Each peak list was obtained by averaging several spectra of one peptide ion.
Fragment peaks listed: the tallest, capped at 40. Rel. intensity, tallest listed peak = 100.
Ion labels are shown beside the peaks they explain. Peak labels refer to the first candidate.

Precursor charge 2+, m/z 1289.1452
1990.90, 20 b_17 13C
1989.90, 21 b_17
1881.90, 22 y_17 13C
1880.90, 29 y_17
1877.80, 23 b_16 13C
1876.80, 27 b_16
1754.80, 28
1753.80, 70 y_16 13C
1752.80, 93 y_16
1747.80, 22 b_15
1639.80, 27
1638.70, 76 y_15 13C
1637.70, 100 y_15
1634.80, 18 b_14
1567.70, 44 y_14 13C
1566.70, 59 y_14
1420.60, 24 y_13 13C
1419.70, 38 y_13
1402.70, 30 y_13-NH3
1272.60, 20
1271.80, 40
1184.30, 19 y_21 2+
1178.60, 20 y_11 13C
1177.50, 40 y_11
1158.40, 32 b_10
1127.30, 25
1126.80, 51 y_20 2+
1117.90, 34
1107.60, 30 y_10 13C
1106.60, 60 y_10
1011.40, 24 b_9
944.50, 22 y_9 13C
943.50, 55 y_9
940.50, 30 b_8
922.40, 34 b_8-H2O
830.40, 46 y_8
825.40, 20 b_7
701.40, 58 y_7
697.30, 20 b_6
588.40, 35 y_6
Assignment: PLDEELKDAFQNAYLELGGLGER
Assignment confidence: 99%
Close rivals: -
Modifications: none; Molecular formula: C114H177N29O39; Share of listed intensity explained: 88%; Protein's organism: Rattus norvegicus; Order not shown by the fragments: P1-L2, E4-L6, Q11-N12, G18-R23

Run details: Source species: Rattus norvegicus. For these spectra the fragmentation method was CID. Expect fragment mass errors of up to 0.5 m/z.